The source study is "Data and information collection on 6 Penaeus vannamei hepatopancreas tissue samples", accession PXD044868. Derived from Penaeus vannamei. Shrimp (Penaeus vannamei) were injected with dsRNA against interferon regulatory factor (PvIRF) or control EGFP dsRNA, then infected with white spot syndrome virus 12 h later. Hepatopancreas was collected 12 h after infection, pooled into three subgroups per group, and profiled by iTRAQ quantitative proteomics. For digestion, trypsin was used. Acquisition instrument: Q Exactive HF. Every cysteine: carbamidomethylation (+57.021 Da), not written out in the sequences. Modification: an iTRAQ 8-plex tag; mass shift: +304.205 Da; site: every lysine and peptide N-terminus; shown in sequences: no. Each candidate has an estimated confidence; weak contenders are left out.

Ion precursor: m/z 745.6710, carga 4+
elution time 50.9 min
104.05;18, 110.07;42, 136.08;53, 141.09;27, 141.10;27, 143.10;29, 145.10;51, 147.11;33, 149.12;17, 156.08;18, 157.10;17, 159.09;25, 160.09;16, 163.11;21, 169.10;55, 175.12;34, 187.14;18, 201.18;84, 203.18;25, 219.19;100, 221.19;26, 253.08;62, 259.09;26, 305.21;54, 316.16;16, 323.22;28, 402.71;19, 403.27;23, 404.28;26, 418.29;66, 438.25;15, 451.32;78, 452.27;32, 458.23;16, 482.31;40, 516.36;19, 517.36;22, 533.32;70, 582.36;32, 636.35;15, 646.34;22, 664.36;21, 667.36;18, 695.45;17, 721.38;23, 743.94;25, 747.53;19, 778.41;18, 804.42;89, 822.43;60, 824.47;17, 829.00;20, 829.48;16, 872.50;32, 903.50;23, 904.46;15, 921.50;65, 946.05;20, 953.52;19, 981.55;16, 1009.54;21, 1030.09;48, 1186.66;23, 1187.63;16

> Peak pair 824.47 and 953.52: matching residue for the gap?
Observed 129.05, residue mass 129.04, matched to glutamate (E).

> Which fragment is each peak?
| m/z | ion |
|---|---|
| 451.32 | y1 +K |
| 582.36 | y2 +M |
| 695.45 | y3 +L |
| 824.47 | y4 +E |
| 953.52 | y5 +E |
| 743.94 | y7^2+ +TK |
| 829.00 | y9^2+ +GL |
| 872.50 | y10^2+ +S |
| 946.05 | y11^2+ +F |
| 981.55 | y12^2+ +A |
| 1030.09 | y13^2+ +P |
| 418.29 | b1 +I |
| 533.32 | b2 +D |
| 664.36 | b3 +M |
| 721.38 | b4 +G |
| 822.43 | b5 +T |
| 921.50 | b6 +V |
| 804.42 | b5-18 |
| 903.50 | b6-18 |
| 316.16 | int. PAF |
| 104.05 | immonium M |
| 305.21 | cleaved tag |

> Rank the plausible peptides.
IDMGTVPAFSGLTKEELMK
Estimated confidence: high, 99%

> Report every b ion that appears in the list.
b1, b2, b3, b4, b5 and b6.

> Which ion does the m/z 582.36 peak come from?
The identity of the m/z 582.36 peak is y2: the last 2 residues (MK), charge 1+.